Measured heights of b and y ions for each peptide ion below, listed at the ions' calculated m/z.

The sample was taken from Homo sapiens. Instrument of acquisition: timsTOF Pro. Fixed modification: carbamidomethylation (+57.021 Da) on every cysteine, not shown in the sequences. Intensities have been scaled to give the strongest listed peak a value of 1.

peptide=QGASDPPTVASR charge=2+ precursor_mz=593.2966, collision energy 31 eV
257.12 0.975 (b3+)
262.15 0.704 (y2+)
333.19 0.669 (y3+)
432.26 0.449 (y4+)
459.18 0.805 (b5+)
533.30 0.805 (y5+)
630.36 0.644 (y6+)
727.41 1.000 (y7+)
842.44 0.610 (y8+)
853.41 0.585 (b9+)
929.47 0.687 (y9+)
1000.51 0.322 (y10+)
1057.53 0.381 (y11+)

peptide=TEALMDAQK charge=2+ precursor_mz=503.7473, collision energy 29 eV
302.13 0.724 (b3+)
346.21 0.676 (y3+)
415.22 0.593 (b4+)
461.24 1.000 (y4+)
592.28 0.145 (y5+)
705.36 0.945 (y6+)
776.40 0.593 (y7+)
905.44 0.586 (y8+)

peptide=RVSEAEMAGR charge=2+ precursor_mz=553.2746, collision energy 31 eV
434.22 0.789 (y4+)
634.30 0.523 (y6+)
672.33 0.835 (b6+)
763.34 0.679 (y7+)
803.37 0.707 (b7+)
850.37 0.826 (y8+)
874.41 0.624 (b8+)
931.43 1.000 (b9+)
949.44 0.486 (y9+)

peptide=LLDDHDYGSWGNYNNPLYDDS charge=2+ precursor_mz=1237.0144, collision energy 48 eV
499.17 0.372 (y4+)
612.25 0.261 (y5+)
709.30 1.000 (y6+)
709.32 0.229 (b6+)
823.35 0.170 (y7+)
872.38 0.293 (b7+)
929.40 0.390 (b8+)
937.39 0.307 (y8+)
1016.43 0.183 (b9+)
1100.45 0.156 (y9+)
1202.51 0.445 (b10+)
1259.53 0.046 (b11+)
1271.52 0.060 (y11+)
1536.64 0.188 (b13+)

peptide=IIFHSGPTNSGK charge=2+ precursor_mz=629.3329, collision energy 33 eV
405.21 0.672 (y4+)
511.30 0.744 (b4+)
603.31 0.104 (y6+)
660.33 0.792 (y7+)
747.36 1.000 (y8+)
853.46 0.432 (b8+)
884.42 0.504 (y9+)
967.50 0.472 (b9+)
1031.49 0.592 (y10+)

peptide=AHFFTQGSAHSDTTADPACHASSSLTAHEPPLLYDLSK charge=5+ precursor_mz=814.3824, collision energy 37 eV
209.10 0.593 (b2+)
356.17 0.228 (b3+)
462.26 0.195 (y4+)
503.24 0.257 (b4+)
523.30 0.598 (y9++)
586.27 0.519 (b11++)
625.32 0.527 (y5+)
643.78 0.291 (b12++)
656.35 0.494 (y11++)
694.30 0.486 (b13++)
732.35 0.440 (b6+)
738.40 0.315 (y6+)
742.39 0.303 (y13++)
837.86 0.527 (b16++)
886.39 0.502 (b17++)
947.44 0.158 (b9+)
948.54 0.241 (y8+)
965.00 0.095 (y18++)
1001.92 0.241 (b19++)
1033.53 0.282 (y19++)
1045.59 1.000 (y9+)
1113.55 0.598 (y20++)
1174.64 0.133 (y10+)
1197.59 0.133 (y22++)
1512.15 0.266 (b29++)

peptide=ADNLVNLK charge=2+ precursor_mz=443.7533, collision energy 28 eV
260.20 1.000 (y2+)
374.24 0.839 (y3+)
473.31 0.862 (y4+)
586.39 0.586 (y5+)
700.44 0.529 (y6+)
815.46 0.712 (y7+)

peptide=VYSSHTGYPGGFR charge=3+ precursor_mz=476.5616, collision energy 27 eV
436.23 0.929 (y4+)
533.28 0.597 (y5+)
539.76 0.786 (y10++)
583.27 0.493 (y11++)
627.28 0.578 (b12++)
664.80 0.649 (y12++)
696.35 0.058 (y6+)
732.33 0.584 (b7+)
753.37 0.753 (y7+)
854.42 1.000 (y8+)
991.47 0.338 (y9+)

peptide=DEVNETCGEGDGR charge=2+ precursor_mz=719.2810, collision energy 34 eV
404.19 0.901 (y4+)
590.25 1.000 (y6+)
688.28 0.802 (b6+)
750.28 0.716 (y7+)
851.33 0.111 (y8+)
905.33 0.815 (b8+)
1094.42 0.753 (y10+)
1193.49 0.852 (y11+)

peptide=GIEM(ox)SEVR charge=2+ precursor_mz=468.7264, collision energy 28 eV
274.19 0.718 (y2+)
403.23 0.592 (y3+)
490.26 1.000 (y4+)
637.30 0.903 (y5+)
766.34 0.485 (y6+)

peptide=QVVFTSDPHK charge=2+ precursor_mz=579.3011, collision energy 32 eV
381.22 0.579 (y3+)
474.27 1.000 (b4+)
583.28 0.347 (y5+)
684.33 0.579 (y6+)
831.40 0.979 (y7+)
874.43 0.653 (b8+)
930.47 0.568 (y8+)

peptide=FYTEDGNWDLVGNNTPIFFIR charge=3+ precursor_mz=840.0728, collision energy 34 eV
288.20 0.730 (y2+)
311.14 0.550 (b2+)
396.74 1.000 (y6++)
412.19 0.385 (b3+)
435.27 0.520 (y3+)
541.23 0.530 (b4+)
561.31 0.465 (y9++)
582.34 0.530 (y4+)
639.35 0.500 (y11++)
656.26 0.345 (b5+)
695.42 0.260 (y5+)
792.48 0.650 (y6+)
827.32 0.330 (b7+)
893.52 0.775 (y7+)
1007.57 0.170 (y8+)
1104.54 0.790 (y19++)
1121.61 0.125 (y9+)
1128.43 0.200 (b9+)
1178.63 0.315 (y10+)
1241.51 0.430 (b10+)
1277.70 0.210 (y11+)
1340.58 0.150 (b11+)